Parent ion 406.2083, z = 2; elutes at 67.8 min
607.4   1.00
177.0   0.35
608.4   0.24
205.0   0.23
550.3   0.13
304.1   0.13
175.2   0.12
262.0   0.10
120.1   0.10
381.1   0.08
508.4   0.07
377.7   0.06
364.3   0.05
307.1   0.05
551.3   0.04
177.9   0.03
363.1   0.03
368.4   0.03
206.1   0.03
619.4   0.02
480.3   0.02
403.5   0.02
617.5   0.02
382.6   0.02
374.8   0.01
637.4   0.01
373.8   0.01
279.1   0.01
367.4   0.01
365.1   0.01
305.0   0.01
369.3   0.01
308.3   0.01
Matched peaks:
ion	m/z
y1 +R	175.2
y2 +E	304.1
y4 +FV	550.3
y5 +G	607.4
y6^2 +F	377.7
b2 +GF	205.0
b3 +G	262.0
b5 +FV	508.4
a2	177.0
a4	381.1
F immonium	120.1
y4 13C	551.3
y5 13C	608.4
Proposed sequence: GFGFVER
Confidence in the match: 99%
PTMs: none | Backbone bonds with an ion: 5 of 6 | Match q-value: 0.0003 | Order not shown by the fragments: F4-V5

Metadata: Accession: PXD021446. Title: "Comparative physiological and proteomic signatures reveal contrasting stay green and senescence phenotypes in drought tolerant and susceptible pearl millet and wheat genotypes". The study's record names Triticum aestivum and [Pennisetum] glaucum subsp. monodii. Comparative physiological and proteomic study of drought stress responses in drought-tolerant and susceptible genotypes of pearl millet (843-22B, ICTP8203) and wheat (White Fife, TRI 5630). Roots, leaves and seeds were collected from well-watered control and drought-stressed plants with four biological replicates per condition to define stay-green and senescence proteome signatures. Sample conditions: extract: total protein, SDS-PAGE pre-fractionated, in-gel tryptic digest. Proteins were digested with trypsin. Mass spectrometer LTQ Orbitrap Elite, fragmentation CID. The fragment scans are low resolution (about ±0.5 m/z).